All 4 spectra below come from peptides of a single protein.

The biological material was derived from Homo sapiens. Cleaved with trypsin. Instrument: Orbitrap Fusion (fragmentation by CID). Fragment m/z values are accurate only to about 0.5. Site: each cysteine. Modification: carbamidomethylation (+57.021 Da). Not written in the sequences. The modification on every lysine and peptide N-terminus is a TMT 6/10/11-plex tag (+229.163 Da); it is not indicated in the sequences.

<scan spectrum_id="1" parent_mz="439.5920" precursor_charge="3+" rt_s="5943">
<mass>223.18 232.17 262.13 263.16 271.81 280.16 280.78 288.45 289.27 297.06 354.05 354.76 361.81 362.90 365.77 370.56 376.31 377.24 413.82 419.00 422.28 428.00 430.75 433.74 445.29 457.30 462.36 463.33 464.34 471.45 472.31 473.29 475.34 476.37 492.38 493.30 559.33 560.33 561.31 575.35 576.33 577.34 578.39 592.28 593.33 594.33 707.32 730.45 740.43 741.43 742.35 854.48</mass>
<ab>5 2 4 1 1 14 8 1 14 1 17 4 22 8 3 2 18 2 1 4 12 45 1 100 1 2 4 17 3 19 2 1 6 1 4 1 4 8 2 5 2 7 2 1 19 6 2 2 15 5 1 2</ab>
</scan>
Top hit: YVTFNSK
Conf.: very high, 99%
Identified fragments: 376.31 -> y1+ +K | 463.33 -> y2+ +S | 577.34 -> y3+ +N | 289.27 -> y3++ | 492.38 -> b2+ +YV | 593.33 -> b3+ +T | 740.43 -> b4+ +F | 854.48 -> b5+ +N | 428.00 -> b5++ | 471.45 -> b6++ +S | 559.33 -> y3-H2O+ | 560.33 -> y3-NH3+ | 575.35 -> b3-H2O+ | 361.81 -> b4-H2O++ | 462.36 -> b6-H2O++ | 433.74 -> precursor-H2O+++ | 377.24 -> y1+ isotope | 493.30 -> b2+ isotope | 561.31 -> y3-NH3+ isotope | 576.33 -> b3-H2O+ isotope | 578.39 -> y3+ isotope | 594.33 -> b3+ isotope | 741.43 -> b4+ isotope

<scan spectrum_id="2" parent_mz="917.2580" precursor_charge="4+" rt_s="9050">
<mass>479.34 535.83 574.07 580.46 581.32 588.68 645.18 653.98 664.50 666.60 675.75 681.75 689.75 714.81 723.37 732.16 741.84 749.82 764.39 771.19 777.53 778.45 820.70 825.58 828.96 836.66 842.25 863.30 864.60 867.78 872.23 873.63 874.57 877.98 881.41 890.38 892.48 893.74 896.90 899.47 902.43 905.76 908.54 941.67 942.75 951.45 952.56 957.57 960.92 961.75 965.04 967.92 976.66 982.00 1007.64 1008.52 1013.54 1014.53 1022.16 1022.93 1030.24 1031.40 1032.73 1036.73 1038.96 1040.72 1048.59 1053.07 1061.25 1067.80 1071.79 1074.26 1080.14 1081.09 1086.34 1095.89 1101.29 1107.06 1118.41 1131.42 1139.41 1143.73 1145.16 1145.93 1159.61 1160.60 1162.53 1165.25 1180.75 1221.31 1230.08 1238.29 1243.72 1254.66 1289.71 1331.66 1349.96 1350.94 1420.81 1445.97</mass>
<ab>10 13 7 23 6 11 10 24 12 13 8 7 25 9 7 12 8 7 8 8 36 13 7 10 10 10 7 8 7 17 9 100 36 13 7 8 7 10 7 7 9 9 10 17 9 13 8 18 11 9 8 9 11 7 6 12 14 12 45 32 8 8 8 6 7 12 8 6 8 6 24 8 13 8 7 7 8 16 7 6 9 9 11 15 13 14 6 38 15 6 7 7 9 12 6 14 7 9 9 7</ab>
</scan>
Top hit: TVYALPTIAFAFVCHPSVLPIYSELKDR
Conf.: very high, 99%
Identified fragments: 976.66 -> y6+ | 732.16 -> y10++ | 873.63 -> y13++ +PSV | 1022.16 -> y15++ +CH | 1071.79 -> y16++ +V | 1145.16 -> y17++ +F | 1180.75 -> y18++ +A | 836.66 -> y19+++ +F | 664.50 -> b4+ | 777.53 -> b5+ +L | 960.92 -> b15++ | 1053.07 -> b17++ +PS | 957.57 -> b7-H2O+ | 1159.61 -> b9+ or b19++ | 778.45 -> b5+ isotope

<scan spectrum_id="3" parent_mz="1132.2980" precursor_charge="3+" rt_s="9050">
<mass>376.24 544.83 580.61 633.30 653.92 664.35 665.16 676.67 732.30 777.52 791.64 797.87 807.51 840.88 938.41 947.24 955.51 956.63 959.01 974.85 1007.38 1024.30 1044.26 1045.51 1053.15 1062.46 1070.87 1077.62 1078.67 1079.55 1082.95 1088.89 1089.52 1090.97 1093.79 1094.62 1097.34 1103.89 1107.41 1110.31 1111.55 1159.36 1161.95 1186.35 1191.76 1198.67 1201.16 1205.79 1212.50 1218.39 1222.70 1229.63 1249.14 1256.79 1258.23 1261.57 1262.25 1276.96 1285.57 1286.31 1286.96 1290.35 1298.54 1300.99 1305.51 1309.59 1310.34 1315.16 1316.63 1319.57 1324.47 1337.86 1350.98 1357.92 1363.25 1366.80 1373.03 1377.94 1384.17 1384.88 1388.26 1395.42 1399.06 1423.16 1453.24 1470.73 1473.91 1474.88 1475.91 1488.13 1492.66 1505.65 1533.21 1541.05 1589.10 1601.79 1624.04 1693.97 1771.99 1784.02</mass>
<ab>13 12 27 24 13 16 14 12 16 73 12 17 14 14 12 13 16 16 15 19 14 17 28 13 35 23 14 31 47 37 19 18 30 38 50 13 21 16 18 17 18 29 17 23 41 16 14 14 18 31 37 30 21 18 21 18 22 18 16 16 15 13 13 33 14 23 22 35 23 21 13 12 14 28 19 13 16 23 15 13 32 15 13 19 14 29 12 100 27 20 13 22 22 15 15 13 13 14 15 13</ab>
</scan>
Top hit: TVYALPTIAFAFVCHPSVLPIYSELK
Conf.: very high, 99%
Identified fragments: 376.24 -> y1+ +K | 1078.67 -> y7+ | 1191.76 -> y8+ +L | 1377.94 -> y10+ +SV | 1474.88 -> y11+ +P | 1771.99 -> y13+ +CH | 1533.21 -> y25++ | 664.35 -> b4+ | 777.52 -> b5+ +L | 1624.04 -> b13+ | 1784.02 -> b14+ +C | 1053.15 -> b17++ +HPS | 1159.36 -> b19++ +VL | 1044.26 -> b17-H2O++ | 1093.79 -> b18-H2O++ | 1198.67 -> b20-H2O++ | 1079.55 -> y7+ isotope | 1475.91 -> y11+ isotope

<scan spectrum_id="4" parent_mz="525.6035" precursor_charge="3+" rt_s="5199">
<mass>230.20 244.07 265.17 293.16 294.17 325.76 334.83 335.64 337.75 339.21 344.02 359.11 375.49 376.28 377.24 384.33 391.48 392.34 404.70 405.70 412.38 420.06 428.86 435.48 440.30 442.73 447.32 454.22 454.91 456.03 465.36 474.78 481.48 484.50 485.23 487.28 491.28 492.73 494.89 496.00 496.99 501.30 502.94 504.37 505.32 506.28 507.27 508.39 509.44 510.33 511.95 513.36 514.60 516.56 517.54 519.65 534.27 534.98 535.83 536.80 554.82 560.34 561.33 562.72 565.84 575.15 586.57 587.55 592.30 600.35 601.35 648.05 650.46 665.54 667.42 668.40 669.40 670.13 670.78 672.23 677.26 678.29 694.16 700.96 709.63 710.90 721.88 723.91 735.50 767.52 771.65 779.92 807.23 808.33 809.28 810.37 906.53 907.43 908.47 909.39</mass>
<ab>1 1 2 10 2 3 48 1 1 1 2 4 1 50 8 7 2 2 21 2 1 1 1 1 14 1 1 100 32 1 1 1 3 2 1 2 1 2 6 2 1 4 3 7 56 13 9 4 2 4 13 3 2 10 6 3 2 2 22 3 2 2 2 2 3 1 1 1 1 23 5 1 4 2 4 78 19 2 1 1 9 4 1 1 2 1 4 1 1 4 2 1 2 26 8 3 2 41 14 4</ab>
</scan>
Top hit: ETGCMVYEK
Conf.: very high, 99%
Identified fragments: 376.28 -> y1+ +K | 505.32 -> y2+ +E | 668.40 -> y3+ +Y | 334.83 -> y3++ | 767.52 -> y4+ +V | 384.33 -> y4++ | 677.26 -> b4+ | 808.33 -> b5+ +M | 404.70 -> b5++ | 907.43 -> b6+ +V | 454.22 -> b6++ | 535.83 -> b7++ +Y | 650.46 -> y3-H2O+ | 377.24 -> y1+ isotope | 506.28 -> y2+ isotope | 669.40 -> y3+ isotope | 678.29 -> b4+ isotope | 809.28 -> b5+ isotope | 908.47 -> b6+ isotope

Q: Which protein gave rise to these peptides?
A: Sodium-coupled neutral amino acid symporter 1 (SLC38A1, Q9H2H9).

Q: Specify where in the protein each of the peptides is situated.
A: ETGCMVYEK (128-136), YVTFNSK (268-274), TVYALPTIAFAFVCHPSVLPIYSELK (275-300), TVYALPTIAFAFVCHPSVLPIYSELKDR (275-302).

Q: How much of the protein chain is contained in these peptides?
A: 44 of 487 amino acid residues (9%).